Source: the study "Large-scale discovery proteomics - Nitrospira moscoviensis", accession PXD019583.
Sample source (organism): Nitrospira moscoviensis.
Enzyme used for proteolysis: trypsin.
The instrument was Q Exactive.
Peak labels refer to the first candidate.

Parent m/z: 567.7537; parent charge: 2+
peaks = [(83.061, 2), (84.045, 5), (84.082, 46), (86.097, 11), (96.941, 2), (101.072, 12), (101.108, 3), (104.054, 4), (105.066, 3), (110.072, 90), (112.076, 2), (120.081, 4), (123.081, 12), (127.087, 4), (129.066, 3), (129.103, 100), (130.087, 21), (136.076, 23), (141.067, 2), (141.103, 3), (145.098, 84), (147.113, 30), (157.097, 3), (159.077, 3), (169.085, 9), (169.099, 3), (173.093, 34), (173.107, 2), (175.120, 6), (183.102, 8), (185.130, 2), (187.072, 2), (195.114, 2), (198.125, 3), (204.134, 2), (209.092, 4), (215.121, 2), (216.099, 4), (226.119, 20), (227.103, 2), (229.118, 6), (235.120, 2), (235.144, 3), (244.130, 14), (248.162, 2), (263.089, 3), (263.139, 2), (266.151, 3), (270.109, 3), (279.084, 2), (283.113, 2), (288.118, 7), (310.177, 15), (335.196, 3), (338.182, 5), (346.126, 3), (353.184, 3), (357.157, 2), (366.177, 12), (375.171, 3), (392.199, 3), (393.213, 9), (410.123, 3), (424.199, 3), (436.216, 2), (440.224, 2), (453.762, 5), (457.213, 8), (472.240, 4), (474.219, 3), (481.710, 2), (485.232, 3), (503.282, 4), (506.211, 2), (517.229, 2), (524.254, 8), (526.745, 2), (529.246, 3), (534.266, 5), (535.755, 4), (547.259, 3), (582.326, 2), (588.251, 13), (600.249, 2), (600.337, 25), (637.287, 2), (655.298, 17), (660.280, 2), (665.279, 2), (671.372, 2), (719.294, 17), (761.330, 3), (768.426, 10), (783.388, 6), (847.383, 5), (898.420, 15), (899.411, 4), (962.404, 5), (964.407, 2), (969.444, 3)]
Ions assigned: 147.113 [y1+ +K]; 310.177 [y2+ +Y]; 457.213 [y3+ +M[Oxidation]]; 588.251 [y4+ +M]; 719.294 [y5+ +M]; 847.383 [y6+ +K]; 424.199 [y6++]; 962.404 [y7+ +D]; 481.710 [y7++]; 517.229 [y8++ +A]; 173.093 [b2+ +TA]; 288.118 [b3+ +D]; 547.259 [b5+ +KM]; 129.103 [y1-H2O+]; 130.087 [y1-NH3+]; 393.213 [y3-CH4SO+]; 524.254 [y4-CH4SO+]; 655.298 [y5-CH4SO+]; 783.388 [y6-CH4SO+]; 392.199 [y6-CH4SO++]; 898.420 [y7-CH4SO+]; 485.232 [y8-CH4SO++]; 270.109 [b3-H2O+]; 529.246 [b5-H2O+]; 660.280 [b6-H2O+]; 761.330 [b7-CH4SO+]; 145.098 [a2+]; 535.755 [precursor-CH4SO++]; 375.171 [int(DKM)]; 410.123 [int(MMM[Oxidation])]; 506.211 [int(DKMM)]; 84.082 [imm(K-NH3)]; 101.108 [imm(K)]; 104.054 [imm(M)]; 136.076 [imm(Y)]
Possible peptides:
1. TADKMMM[Oxidation]YK (confidence 98%)
Theoretical neutral mass: 1133.4919 Da
Precursor mass error: +0.8 ppm
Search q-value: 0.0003